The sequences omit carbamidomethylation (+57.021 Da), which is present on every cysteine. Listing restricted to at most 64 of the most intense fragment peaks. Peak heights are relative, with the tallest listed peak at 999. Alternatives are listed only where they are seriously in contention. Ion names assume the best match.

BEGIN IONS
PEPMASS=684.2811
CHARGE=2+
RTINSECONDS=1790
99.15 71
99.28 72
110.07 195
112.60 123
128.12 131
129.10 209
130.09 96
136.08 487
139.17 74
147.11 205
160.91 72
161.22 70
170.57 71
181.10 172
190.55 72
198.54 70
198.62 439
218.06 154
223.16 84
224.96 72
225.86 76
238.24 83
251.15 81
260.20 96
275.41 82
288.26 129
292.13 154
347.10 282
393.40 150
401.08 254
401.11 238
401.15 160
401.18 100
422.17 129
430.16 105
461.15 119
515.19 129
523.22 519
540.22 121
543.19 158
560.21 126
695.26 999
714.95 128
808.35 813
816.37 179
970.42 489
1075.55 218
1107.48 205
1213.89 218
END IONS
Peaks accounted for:
y1-H2O+ 129.10
y1-NH3+ 130.09
y1+ 147.11
b2+ 218.06
b3+ 347.10
y3+ 422.17
b4+ 461.15
y4+ 523.22
b5-NH3+ 543.19
b5+ 560.21
y6+ 695.26
y7+ 808.35
Potential peptides:
1. CGENVIGDTCDK - firm
Chemical formula: C52H86N16O23S2; Calculated monoisotopic mass: 1366.5493 Da; Cleavages seen: 8 of 11; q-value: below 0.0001; Source protein: Laminin subunit alpha-1 (A0A5K4FDV5); Residues: 1167-1178; Organism: Schistosoma mansoni; Measured neutral mass: 1366.548 Da; Residues whose order the peaks leave open: C1-G2, G7-D8, C10-D11

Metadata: Taxonomy: Schistosoma mansoni. Sample details: material: esophageal fragment of adult worm; time: adult, 45 days after mouse infection. Protease: trypsin. Acquisition was done on Q Exactive HF.